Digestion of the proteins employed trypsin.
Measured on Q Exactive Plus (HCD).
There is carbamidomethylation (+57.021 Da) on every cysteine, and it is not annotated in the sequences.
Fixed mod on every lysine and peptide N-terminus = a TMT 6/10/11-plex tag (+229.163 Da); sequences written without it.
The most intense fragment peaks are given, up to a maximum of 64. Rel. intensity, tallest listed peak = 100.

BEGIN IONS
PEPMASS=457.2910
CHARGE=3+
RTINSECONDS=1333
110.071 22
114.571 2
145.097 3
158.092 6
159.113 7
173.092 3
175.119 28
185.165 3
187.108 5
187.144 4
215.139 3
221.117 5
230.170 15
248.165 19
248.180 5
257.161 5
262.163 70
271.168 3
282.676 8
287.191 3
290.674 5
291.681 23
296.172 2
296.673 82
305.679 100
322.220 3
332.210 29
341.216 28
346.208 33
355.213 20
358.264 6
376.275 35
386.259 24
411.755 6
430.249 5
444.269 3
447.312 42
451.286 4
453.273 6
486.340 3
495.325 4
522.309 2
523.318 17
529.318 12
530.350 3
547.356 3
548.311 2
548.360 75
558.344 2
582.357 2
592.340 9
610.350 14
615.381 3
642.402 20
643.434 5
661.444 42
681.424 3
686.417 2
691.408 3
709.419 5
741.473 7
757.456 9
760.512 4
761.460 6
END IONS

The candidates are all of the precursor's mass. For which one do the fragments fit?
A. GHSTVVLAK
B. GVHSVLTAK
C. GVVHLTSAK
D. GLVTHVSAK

Select B (GVHSVLTAK). Match counts for b and y ions: 3 for A, 14 for B, 4 for C and 3 for D.

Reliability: near certain
Peak identities:
376.275,y1
447.312,y2
548.360,y3
661.444,y4
760.512,y5
287.191,b1
386.259,b2
523.318,b3
262.163,b3^2+
610.350,b4
305.679,b4^2+
709.419,b5
355.213,b5^2+
411.755,b6^2+
530.350,y3-H2O
643.434,y4-H2O
322.220,y4-H2O^2+
592.340,b4-H2O
296.673,b4-H2O^2+
691.408,b5-H2O
346.208,b5-H2O^2+
453.273,b7-H2O^2+
358.264,a2
495.325,a3
582.357,a4
681.424,a5
451.286,prec-H2O^3+
145.097,internal TA-CO
159.113,internal SV-CO
173.092,internal TA
187.108,internal SV
187.144,internal LT-CO
215.139,internal LT
110.071,imm H
230.170,tag ion